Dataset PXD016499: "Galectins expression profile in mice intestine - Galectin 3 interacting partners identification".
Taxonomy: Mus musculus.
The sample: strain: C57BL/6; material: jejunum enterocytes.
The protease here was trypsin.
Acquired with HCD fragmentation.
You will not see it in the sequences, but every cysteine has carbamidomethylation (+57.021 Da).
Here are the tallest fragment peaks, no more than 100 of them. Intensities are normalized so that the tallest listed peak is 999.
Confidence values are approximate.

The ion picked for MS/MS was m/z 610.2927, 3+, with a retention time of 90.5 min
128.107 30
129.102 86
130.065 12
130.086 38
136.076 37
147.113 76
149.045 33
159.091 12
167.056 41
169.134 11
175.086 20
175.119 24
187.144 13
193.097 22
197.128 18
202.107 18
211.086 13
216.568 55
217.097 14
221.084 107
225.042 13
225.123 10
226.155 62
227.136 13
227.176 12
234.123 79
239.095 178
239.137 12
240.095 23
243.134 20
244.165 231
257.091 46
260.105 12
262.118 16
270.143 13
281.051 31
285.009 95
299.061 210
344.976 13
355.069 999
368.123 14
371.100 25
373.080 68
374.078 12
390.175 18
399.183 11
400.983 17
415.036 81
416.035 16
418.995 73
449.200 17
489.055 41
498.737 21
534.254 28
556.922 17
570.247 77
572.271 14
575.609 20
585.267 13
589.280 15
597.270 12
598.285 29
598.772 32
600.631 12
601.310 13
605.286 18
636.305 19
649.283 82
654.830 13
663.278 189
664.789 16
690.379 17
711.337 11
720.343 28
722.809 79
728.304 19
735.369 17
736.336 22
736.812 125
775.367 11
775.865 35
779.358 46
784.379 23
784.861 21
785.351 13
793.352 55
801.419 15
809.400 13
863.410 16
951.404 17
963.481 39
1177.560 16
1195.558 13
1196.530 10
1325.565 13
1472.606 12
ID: NFQMIPGVVDGEFLPK, carrying a calcium ion in place of two protons (+37.947 Da) at an undetermined site (0.90)
Protein match: Carboxylic ester hydrolase (Ces2g, E9PV38)
Taxon: Mus musculus
Fragment ions:
- 244.17: y2
- 129.10: y1-H2O
- 234.12: a2
- 147.11: y1
- 226.16: y2-H2O
- 130.09: y1-NH3
- 775.87: y14-NH3^2
- 598.29: y11^2
- 720.34: y13^2
- 784.38: y14^2
- 390.18: b3
- 690.38: y6
- 262.12: b2
- 1177.56: y11-H2O
- 589.28: y11-H2O^2
- 1325.57: b12
- 654.83: y12^2
- 227.14: y2-NH3
- 1195.56: y11
- 1472.61: b13
- 711.34: y13-H2O^2
- 775.37: y14-H2O^2
- 1196.53: b11